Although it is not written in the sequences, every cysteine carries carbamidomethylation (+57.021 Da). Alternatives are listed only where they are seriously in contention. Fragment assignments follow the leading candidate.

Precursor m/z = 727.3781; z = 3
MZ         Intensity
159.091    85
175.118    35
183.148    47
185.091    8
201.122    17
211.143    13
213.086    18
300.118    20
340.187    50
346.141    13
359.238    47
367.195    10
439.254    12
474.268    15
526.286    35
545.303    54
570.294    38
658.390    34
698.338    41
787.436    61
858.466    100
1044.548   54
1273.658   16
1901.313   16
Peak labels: 175.12: y1 +R, 359.24: y3 +AI, 474.27: y4 +D, 545.30: y5 +A, 658.39: y6 +I, 787.44: y7 +E, 858.47: y8 +A, 1044.55: y9 +W, 698.34: b7, 183.15: internal-LP-28, 185.09: internal-DP-28, 201.12: internal-SL, 211.14: internal-LP, 213.09: internal-DP, 300.12: internal-PDS, 340.19: internal-PIE, 439.25: internal-PIEV, 526.29: internal-PDSLL, 159.09: W immonium
Putative IDs:
- GDPDSLLPIEVWAEIADAIR | probable, 90%
Mods: none
Precursor error: -1.7 ppm
Backbone bonds with an ion: 9 of 19
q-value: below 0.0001
Measured neutral mass: 2179.112 Da
Residues the ladder does not order: G1-L7, P8-V11, A18-I19

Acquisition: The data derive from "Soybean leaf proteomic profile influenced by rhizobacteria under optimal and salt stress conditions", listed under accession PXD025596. Species: Glycine max. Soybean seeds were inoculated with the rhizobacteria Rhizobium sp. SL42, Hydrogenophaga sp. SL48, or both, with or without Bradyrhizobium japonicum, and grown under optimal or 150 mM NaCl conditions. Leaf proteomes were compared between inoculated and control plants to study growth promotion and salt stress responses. Conditions of this sample: material: leaf; setting: growth chamber, vermiculite; time: 28 days after planting. Protease: trypsin. The data come from Q Exactive HF.